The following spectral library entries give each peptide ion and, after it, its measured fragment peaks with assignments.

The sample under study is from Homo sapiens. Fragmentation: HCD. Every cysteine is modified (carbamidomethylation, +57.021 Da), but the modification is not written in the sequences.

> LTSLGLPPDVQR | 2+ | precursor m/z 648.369
711.378|999(y6) 129.102|501 881.484|281(y8) 731.379|277 201.123|231(internal SL) 110.072|219 284.161|216(b3-H2O) 120.081|203 541.291|195 402.246|186(y3)
175.119|173(y1) 197.128|162(b2-H2O) 136.076|154 464.255|152 356.193|143(y6(2+)) 1081.595|138(y10) 229.118|137 215.139|134(b2) 258.145|131(internal SLG) 169.133|119
187.144|115(a2) 369.222|105 155.081|100 984.521|94 694.351|91(y6-NH3) 266.150|89 614.325|89(y5) 824.462|79(y7) 173.129|77(internal SL-CO) 133.043|77
215.085|77 323.208|75 454.266|74(b5-H2O) 133.086|73 603.321|72 147.113|69 532.284|67 341.181|66 102.055|63 130.086|59
517.273|57(y4) 668.316|54 351.203|54 240.134|53(internal SLG-H2O) 102.068|51 359.193|49(internal TSLG) 927.502|47 143.118|47(internal LG-CO) 994.572|47(y9) 674.359|47
101.071|47(immonium Q) 830.450|45 171.112|44(internal LG) 171.076|42 142.123|40 472.280|39(b5) 492.763|38 353.221|38 284.196|38(internal LGL) 651.349|38
913.566|37 444.285|36(a5) 303.177|36(y2) 254.150|36
Match probability: 99%

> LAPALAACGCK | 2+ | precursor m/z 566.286
779.354|999(y7) 169.097|921(internal AP) 666.270|918(y6) 850.392|849(y8) 595.233|618(y5) 141.102|562(internal AP-CO) 129.102|535(y1-H2O) 524.196|444(y4) 474.225|355(y9(2+)) 282.181|349(b3)
157.134|342(a2) 947.444|297(y9) 143.118|270 364.165|264(y3) 147.113|233(y1) 353.219|227(b4) 246.181|184 890.446|167 255.145|163 185.129|161(b2)
307.144|159(y2) 1003.533|143 130.086|142(y1-NH3) 199.144|129 859.467|98 761.405|95 197.165|90 886.452|87 325.224|87(a4) 240.134|84(internal APA)
227.139|83 575.340|81 375.223|72 516.229|72 357.213|71 296.107|71 499.230|69 256.165|64(internal ALA) 378.091|63(internal CGC) 424.255|62(internal PALAA)
498.220|60 226.155|59 244.166|57 645.274|56 133.043|52(immonium C(cam)) 757.411|50 644.323|46 224.176|46 612.314|45 330.166|45
872.437|43 385.135|42 524.308|42 172.108|41 757.349|39 175.119|37 272.160|37 243.134|37 690.367|36 201.123|34
627.262|34 557.292|34 416.196|34(internal LAAC) 301.129|33
Match probability: 99%